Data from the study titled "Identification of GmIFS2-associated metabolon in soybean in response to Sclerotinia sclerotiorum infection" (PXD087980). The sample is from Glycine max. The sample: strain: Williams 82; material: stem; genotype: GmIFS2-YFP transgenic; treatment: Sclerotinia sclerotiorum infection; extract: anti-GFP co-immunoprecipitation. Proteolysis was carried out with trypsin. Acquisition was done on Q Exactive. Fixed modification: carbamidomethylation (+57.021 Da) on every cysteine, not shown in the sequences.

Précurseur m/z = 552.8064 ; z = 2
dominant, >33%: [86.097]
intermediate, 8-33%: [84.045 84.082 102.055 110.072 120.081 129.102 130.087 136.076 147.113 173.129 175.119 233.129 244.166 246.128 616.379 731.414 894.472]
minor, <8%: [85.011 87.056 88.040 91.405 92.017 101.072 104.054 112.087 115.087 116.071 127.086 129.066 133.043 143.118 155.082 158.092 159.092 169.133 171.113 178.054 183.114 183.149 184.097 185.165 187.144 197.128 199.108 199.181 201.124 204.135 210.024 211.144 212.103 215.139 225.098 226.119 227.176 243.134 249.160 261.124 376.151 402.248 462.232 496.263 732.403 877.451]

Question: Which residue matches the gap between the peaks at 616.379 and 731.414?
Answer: The match is aspartate (D): gap 115.035, residue mass 115.027.

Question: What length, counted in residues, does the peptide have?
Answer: Its length is 10 residues.

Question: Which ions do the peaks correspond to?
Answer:
| m/z | ion |
|---|---|
| 175.119 | y1 +R |
| 402.248 | y4 +GAV |
| 616.379 | y6 +TI |
| 731.414 | y7 +D |
| 894.472 | y8 +Y |
| 496.263 | y9 2+ +P |
| 211.144 | b2 +LP |
| 158.092 | y1-NH3 |
| 877.451 | y8-NH3 |
| 183.149 | a2 |
| 376.151 | PYD internal |
| 86.097 | immonium L/I |
| 88.040 | immonium D |
| 112.087 | immonium R-NH3 |
| 136.076 | immonium Y |

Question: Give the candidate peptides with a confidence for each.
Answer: LPYDTIGAVR
ID confidence: confident, 99%

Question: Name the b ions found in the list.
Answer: b2.

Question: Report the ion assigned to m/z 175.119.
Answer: Ion: y1. m/z: 175.119. Corresponds to the last residue (R), charge 1+.

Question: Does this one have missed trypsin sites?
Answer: It has none.

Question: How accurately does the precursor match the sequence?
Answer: The theoretical m/z is 552.8060, which gives an error of +0.7 ppm.